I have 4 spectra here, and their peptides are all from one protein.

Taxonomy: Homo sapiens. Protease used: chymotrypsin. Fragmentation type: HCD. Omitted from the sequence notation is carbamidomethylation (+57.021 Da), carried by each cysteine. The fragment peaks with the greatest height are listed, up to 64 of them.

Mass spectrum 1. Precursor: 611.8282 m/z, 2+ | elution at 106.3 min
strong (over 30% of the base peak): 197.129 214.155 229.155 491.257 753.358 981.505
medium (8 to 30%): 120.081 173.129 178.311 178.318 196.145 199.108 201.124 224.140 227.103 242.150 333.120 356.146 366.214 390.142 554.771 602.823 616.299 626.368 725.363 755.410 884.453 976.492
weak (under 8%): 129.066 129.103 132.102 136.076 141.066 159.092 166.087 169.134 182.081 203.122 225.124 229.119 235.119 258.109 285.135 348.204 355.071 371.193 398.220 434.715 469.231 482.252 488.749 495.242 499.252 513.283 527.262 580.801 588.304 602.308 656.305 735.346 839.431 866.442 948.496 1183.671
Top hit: QLPEELFHPL 99%
Peaks accounted for: 981.505 y(8) | 214.155 a(2) | 753.358 int(PEELFH) | 491.257 y(8) 2+ | 229.155 y(2) | 242.150 b(2) | 755.410 y(6) | 224.140 b(2)-H2O | 366.214 y(3) | 356.146 int(PEE) | 884.453 y(7) | 602.823 precursor-H2O 2+ | 227.103 int(PE) | 616.299 int(PEELF) | 626.368 y(5) | 976.492 b(8)-H2O | 120.081 F immonium | 199.108 int(PE-CO) | 348.204 y(3)-H2O | 839.431 b(7)-H2O | 469.231 int(LPEE) | 482.252 y(8)-H2O 2+ | 398.220 int(LFH) | 513.283 y(4) | 225.124 b(2)-NH3 | 285.135 int(FH) | 527.262 int(ELFH) | 132.102 y(1) | 235.119 int(HP) | 866.442 y(7)-H2O | 488.749 b(8)-H2O 2+

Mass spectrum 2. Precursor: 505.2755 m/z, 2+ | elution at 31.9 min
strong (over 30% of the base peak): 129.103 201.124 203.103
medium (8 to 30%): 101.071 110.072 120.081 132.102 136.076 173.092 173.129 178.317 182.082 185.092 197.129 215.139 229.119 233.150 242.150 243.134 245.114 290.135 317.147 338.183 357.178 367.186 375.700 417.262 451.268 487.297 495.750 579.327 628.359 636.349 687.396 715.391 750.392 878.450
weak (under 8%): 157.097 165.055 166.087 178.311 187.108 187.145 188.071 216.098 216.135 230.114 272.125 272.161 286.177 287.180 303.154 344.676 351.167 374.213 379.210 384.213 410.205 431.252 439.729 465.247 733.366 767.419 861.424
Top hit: SLHLQGNQL 99%
Peaks accounted for: 201.124 b(2) | 101.071 Q immonium | 357.178 y(3)-NH3 | 338.183 b(3) | 579.327 b(5) | 173.129 a(2) | 750.392 b(7) | 132.102 y(1) | 242.150 y(2)-H2O | 243.134 y(2)-NH3 | 636.349 b(6) | 110.072 H immonium | 375.700 b(7) 2+ | 451.268 b(4) | 878.450 b(8) | 367.186 b(7)-NH3 2+ | 861.424 b(8)-NH3 | 439.729 b(8) 2+ | 379.210 int(HLQ) | 733.366 b(7)-NH3

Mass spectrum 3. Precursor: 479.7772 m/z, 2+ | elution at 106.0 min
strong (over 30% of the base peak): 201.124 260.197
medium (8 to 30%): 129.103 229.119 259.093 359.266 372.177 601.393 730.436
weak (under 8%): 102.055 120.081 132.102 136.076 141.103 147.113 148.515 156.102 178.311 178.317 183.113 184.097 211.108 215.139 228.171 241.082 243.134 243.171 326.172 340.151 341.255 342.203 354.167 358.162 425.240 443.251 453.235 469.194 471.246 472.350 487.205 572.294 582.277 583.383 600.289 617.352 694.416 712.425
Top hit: DLEELVKL 99%
Peaks accounted for: 201.124 a(2) | 260.197 y(2) | 730.436 y(6) | 229.119 b(2) | 372.177 int(LEE) | 601.393 y(5) | 359.266 y(3) | 259.093 int(EE) | 228.171 int(VK) | 487.205 b(4) | 354.167 int(LEE-H2O) | 712.425 y(6)-H2O | 472.350 y(4) | 358.162 b(3) | 471.246 int(EELV) | 243.134 int(LE) | 132.102 y(1) | 600.289 b(5) | 243.171 y(2)-NH3 | 583.383 y(5)-H2O | 469.194 b(4)-H2O | 241.082 int(EE-H2O) | 102.055 E immonium | 215.139 int(LE-CO) | 342.203 int(ELV) | 340.151 b(3)-H2O | 572.294 a(5) | 211.108 b(2)-H2O | 582.277 b(5)-H2O | 341.255 y(3)-H2O

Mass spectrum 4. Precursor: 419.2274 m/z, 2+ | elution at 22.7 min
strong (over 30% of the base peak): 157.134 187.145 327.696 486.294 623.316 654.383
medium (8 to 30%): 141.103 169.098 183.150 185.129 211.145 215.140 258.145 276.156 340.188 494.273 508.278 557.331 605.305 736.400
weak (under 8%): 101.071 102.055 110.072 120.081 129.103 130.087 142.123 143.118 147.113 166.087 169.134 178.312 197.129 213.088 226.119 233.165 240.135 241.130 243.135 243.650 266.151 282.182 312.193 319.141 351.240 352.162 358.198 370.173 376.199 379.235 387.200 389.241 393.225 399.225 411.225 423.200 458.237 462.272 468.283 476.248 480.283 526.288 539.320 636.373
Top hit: TLETRAF 99%
Peaks accounted for: 187.145 a(2) | 623.316 y(5) | 494.273 y(4) | 215.140 b(2) | 605.305 y(5)-H2O | 736.400 y(6) | 120.081 F immonium | 387.200 int(ETR) | 458.237 int(ETRA) | 376.199 y(3)-NH3 | 166.087 y(1) | 393.225 y(3) | 102.055 E immonium | 197.129 b(2)-H2O

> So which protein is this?
Carboxypeptidase N subunit 2 (CPN2, P22792).

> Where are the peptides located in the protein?
TLETRAF (63-69), SLHLQGNQL (149-157), QLPEELFHPL (183-192), DLEELVKL (335-342).

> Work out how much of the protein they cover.
34 of 545 residues, which is 6%.